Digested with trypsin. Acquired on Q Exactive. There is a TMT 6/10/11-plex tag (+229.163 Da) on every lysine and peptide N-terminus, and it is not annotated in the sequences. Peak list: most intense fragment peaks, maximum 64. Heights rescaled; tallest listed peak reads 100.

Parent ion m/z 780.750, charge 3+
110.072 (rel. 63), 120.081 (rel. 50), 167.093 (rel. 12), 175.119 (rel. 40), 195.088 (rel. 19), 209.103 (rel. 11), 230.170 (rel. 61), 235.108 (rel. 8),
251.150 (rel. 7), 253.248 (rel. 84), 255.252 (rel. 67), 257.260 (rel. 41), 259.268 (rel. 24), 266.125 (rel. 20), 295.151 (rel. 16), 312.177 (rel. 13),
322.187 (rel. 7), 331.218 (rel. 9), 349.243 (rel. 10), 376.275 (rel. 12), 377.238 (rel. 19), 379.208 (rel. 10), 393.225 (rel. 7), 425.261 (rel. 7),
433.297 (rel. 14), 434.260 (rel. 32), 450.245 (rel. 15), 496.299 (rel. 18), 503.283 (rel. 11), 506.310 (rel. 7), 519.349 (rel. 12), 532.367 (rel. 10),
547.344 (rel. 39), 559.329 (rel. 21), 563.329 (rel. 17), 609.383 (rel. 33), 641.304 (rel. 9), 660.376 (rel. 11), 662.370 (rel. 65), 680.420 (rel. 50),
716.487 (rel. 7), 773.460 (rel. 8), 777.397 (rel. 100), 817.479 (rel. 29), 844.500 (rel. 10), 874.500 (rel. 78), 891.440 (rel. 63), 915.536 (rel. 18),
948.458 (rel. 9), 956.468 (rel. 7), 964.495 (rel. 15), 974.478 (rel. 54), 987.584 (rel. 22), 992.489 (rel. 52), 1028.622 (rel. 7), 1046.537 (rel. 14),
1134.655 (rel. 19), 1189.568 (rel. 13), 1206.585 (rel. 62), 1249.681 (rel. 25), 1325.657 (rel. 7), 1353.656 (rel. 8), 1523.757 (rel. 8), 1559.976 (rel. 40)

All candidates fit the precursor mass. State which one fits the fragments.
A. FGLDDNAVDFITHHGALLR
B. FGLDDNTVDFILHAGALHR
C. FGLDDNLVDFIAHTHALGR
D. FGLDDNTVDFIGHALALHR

D - FGLDDNTVDFIGHALALHR. b and y ions matched: 7 for A, 17 for B, 7 for C and 21 for D.

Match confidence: 99%
Assignments:
- 175.119: y1
- 312.177: y2
- 425.261: y3
- 496.299: y4
- 609.383: y5
- 680.420: y6
- 817.479: y7
- 874.500: y8
- 987.584: y9
- 1134.655: y10
- 1249.681: y11
- 377.238: b1
- 434.260: b2
- 547.344: b3
- 662.370: b4
- 777.397: b5
- 891.440: b6
- 992.489: b7
- 1206.585: b9
- 1353.656: b10
- 1523.757: b12
- 295.151: y2-NH3
- 974.478: b7-H2O
- 349.243: a1
- 519.349: a3
- 964.495: a7
- 1325.657: a10
- 167.093: int. GH-CO
- 195.088: int. GH
- 209.103: int. HA
- 251.150: int. LH
- 266.125: int. GHA
- 322.187: int. HAL
- 379.208: int. IGHA
- 393.225: int. HALA
- 110.072: imm H
- 120.081: imm F
- 230.170: tag ion
Probably mixed in: TLDTLAAIVGK (2+), giving y1 376.275, y2 433.297, y3 532.367, b3 559.329, b4 660.376, y5 716.487, b5 773.460, b6 844.500, b7 915.536, b8 1028.622